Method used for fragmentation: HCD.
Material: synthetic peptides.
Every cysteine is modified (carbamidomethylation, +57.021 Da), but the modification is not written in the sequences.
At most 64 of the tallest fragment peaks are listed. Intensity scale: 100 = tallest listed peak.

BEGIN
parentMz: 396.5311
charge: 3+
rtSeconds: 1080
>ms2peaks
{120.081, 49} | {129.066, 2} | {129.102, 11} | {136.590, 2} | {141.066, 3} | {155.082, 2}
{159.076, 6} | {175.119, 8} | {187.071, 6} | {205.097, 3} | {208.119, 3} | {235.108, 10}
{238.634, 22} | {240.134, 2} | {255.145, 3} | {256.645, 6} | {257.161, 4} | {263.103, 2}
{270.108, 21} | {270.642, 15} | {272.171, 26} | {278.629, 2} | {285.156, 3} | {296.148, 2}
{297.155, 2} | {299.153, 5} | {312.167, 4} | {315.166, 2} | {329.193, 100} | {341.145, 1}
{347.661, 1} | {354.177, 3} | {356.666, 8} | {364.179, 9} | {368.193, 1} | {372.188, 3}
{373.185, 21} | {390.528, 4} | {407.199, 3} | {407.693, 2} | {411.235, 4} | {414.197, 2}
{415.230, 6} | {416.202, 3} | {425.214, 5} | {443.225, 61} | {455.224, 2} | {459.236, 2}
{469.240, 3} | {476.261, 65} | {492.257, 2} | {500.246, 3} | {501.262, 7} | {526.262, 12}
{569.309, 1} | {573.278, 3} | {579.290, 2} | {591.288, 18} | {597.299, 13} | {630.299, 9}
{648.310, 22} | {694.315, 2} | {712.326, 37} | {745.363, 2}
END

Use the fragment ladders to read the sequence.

Given a precursor m/z of 396.5311 and a charge of 3+, the neutral mass equals 1186.571 Da.

Reading from the C-terminal end, the y series starts at water plus a proton (19.018):
y1 175.119: +156.101 = R
y2 272.171: +97.052 = P
y3 329.193: +57.022 = G
y4 476.261: +147.068 = F
y5 591.288: +115.027 = D
y6 648.310: +57.022 = G
y7 745.363: +97.053 = P
Interval from the last y ion to the full peptide (MH+): 442.22 = a gap of unknown composition

b ladder, starting at 1.007 for a proton, read from the N-terminus:
b 187.071: +186.064 = perhaps W, or A + D, or E + G (order unknown)
b 315.166: +128.095 = K
b 372.188: +57.022 = G
b 443.225: +71.037 = A
b 597.299: +154.074 = perhaps G + P (order unknown)
b 712.326: +115.027 = D

Sequence with mass gaps: (186.064 Da)KGAPGDFGPR.

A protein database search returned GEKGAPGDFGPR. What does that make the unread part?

- GE: calculated 186.064, observed 186.064
Total: 1186.573 Da calculated, 1186.571 Da from the precursor.

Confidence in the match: firm
Fragment ions: 175.12 is y1; 272.17 is y2; 136.59 is y2^2; 329.19 is y3; 476.26 is y4; 238.63 is y4^2; 591.29 is y5; 296.15 is y5^2; 648.31 is y6; 745.36 is y7; 373.19 is y7^2; 501.26 is y10^2; 187.07 is b2; 315.17 is b3; 372.19 is b4; 443.23 is b5; 270.64 is b6^2; 597.30 is b7; 299.15 is b7^2; 712.33 is b8; 356.67 is b8^2; 255.15 is y2-NH3; 312.17 is y3-NH3; 459.24 is y4-NH3; 573.28 is y5-H2O; 630.30 is y6-H2O; 364.18 is y7-H2O^2; 492.26 is y10-H2O^2; 297.16 is b3-H2O; 354.18 is b4-H2O; 425.21 is b5-H2O; 579.29 is b7-H2O; 694.32 is b8-H2O; 347.66 is b8-H2O^2; 159.08 is a2; 415.23 is a5; 390.53 is precursor-H2O^3; 129.07 is internal GA; 155.08 is internal PG; 205.10 is internal FG; 235.11 is internal DF-CO; 257.16 is internal KGA; 263.10 is internal DF; 270.11 is internal PGD; 341.15 is internal APGD; 120.08 is imm(F)